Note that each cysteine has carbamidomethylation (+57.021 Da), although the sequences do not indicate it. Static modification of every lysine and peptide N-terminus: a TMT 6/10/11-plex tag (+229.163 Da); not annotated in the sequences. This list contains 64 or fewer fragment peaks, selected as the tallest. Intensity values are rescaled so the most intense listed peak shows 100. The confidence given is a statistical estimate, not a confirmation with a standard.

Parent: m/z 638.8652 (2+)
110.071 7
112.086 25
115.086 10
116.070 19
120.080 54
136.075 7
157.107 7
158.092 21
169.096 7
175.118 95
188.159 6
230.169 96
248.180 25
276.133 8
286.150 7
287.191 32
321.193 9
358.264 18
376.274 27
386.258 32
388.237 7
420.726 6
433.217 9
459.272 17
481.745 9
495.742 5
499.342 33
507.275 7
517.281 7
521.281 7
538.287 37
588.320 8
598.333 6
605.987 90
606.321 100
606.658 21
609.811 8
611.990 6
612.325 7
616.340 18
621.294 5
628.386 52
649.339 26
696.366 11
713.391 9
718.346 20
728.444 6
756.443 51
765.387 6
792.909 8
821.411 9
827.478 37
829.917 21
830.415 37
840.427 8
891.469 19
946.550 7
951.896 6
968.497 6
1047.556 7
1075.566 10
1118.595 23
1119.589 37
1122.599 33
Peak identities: {"175.118": "y1", "521.281": "y4", "649.339": "y5", "891.469": "y7", "287.191": "b1", "386.258": "b2", "499.342": "b3", "628.386": "b4", "756.443": "b5", "827.478": "b6", "157.107": "y1-18", "158.092": "y1-17", "286.150": "y2-17", "433.217": "y3-17", "358.264": "a2", "728.444": "a5", "112.086": "imm(R-17)", "120.080": "imm(F)", "230.169": "whole tag"}
Candidate peptides: {"GVLEQAFQR": "firm, 99%"}
Elemental formula: C54[13C]4H94N15[15N]O16 | Matched intensity: 46% | Bond coverage: 7 of 8 | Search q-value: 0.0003 | Neutral mass: 1275.716 Da

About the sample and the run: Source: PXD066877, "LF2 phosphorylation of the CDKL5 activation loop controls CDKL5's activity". The sample analysed here came from Chlamydomonas reinhardtii. Sample details: method: TMT 6-plex, Q Exactive Plus. The protein sample was treated with trypsin for digestion. Peptides were fragmented with HCD.